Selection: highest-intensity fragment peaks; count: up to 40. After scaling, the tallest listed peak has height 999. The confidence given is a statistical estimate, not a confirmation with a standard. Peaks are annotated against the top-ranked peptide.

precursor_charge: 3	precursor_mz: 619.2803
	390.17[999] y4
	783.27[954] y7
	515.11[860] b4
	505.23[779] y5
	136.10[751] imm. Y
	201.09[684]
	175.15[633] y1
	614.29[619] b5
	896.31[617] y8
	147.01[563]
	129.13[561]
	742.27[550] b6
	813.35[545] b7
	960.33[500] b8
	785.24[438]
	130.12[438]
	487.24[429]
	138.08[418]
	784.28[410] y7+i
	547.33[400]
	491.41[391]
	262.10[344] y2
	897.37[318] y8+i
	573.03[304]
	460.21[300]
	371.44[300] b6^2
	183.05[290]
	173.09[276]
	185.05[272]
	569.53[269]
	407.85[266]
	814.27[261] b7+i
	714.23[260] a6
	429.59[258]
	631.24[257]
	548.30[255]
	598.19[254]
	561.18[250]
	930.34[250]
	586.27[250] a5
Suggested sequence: NRDEVQAM[Oxidation]IYDDGASR
Confidence: almost certain
Alternative assignments: none close
Modifications: oxidation on M8
Chemical formula: C74H118N24O30S
Calculated monoisotopic mass: 1854.8166 Da
Precursor error: +1.3 ppm
Intensity explained: 56%
Cleavages seen: 10 of 15
Source protein: Complement C1q tumor necrosis factor-related protein 4 (C1qtnf4, Q8R066)
Position in protein: 248-263
Precursor neutral mass: 1854.819 Da
Order not shown by the fragments: N1-E4, Y10-D11, G13-A14

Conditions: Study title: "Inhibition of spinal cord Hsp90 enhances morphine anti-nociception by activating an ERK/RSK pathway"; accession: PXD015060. Derived from Mus musculus. Sample details: material: spinal cord lysate; extract: SDS-PAGE gel slice, in-gel trypsin digest. For these measurements the instrument was Orbitrap Fusion Lumos. Expect fragment mass errors of up to 0.5 m/z.